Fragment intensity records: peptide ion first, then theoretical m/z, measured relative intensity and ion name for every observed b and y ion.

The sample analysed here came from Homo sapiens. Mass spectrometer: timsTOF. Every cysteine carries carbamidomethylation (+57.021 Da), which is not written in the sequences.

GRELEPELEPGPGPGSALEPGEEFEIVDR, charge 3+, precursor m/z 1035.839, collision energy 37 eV
389.214	100	y3
456.257	57	b4
585.299	33	b5
595.788	47	y10^2+
660.309	52	y11^2+
758.376	54	b15^2+
778.409	31	y6
837.410	48	b17^2+
872.923	27	y16^2+
893.952	41	b18^2+
924.479	19	b8
958.473	77	b19^2+
978.471	32	y19^2+
1026.997	84	y20^2+
1035.510	50	b21^2+
1036.495	64	y8
1053.521	55	b9
1091.519	44	y21^2+
1148.061	31	y22^2+
1190.569	24	y10
1207.595	17	b11
1261.108	34	y24^2+
1319.611	16	y11

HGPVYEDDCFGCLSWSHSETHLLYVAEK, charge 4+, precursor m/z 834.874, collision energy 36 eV
276.155	11	y2
347.193	15	y3
391.209	33	b4
446.261	73	y4
457.188	46	b8^2+
486.779	30	y8^2+
537.203	42	b9^2+
537.303	44	y9^2+
554.272	22	b5
609.324	14	y5
610.737	36	b10^2+
639.248	37	b11^2+
645.340	51	y11^2+
683.315	20	b6
713.870	45	y12^2+
719.264	34	b12^2+
722.408	20	y6
757.386	9	y13^2+
798.342	20	b7
835.492	38	y7
850.426	22	y14^2+
893.942	39	y15^2+
913.369	24	b8
950.484	33	y16^2+
1030.499	25	y17^2+
1059.010	38	y18^2+
1073.399	10	b9
1132.444	20	b19^2+
1132.544	100	y19^2+
1202.642	14	y10
1212.559	16	y20^2+
1220.468	12	b10
1277.489	21	b11
1327.586	12	y22^2+
1437.520	43	b12

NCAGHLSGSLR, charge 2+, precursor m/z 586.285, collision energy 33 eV
275.081	20	b2
432.257	46	y4
519.289	29	y5
540.198	62	b5
632.373	100	y6
653.282	19	b6
769.432	45	y7
826.453	66	y8
884.368	28	b9
897.490	47	y9

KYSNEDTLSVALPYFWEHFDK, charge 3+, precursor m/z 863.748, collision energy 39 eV
262.140	34	y2
292.166	30	b2
476.225	61	b8^2+
519.741	100	b9^2+
546.267	37	y4
569.275	89	b10^2+
604.793	76	b11^2+
622.283	34	b5
634.790	40	y9^2+
661.335	44	b12^2+
675.310	30	y5
691.332	37	y10^2+
726.851	42	y11^2+
737.310	16	b6
791.393	27	b14^2+
838.358	32	b7
861.389	33	y6
864.928	46	b15^2+
926.967	58	y15^2+
951.442	31	b8
957.967	28	b16^2+
1008.457	31	y7
1038.474	61	b9
1091.018	36	b18^2+
1106.023	27	y18^2+
1137.542	50	b10
1164.552	20	b19^2+
1171.521	29	y8
1208.579	14	b11
1231.071	14	y20^2+
1268.573	29	y9
1321.663	26	b12
1381.658	20	y10
1452.695	12	y11
1638.795	17	y13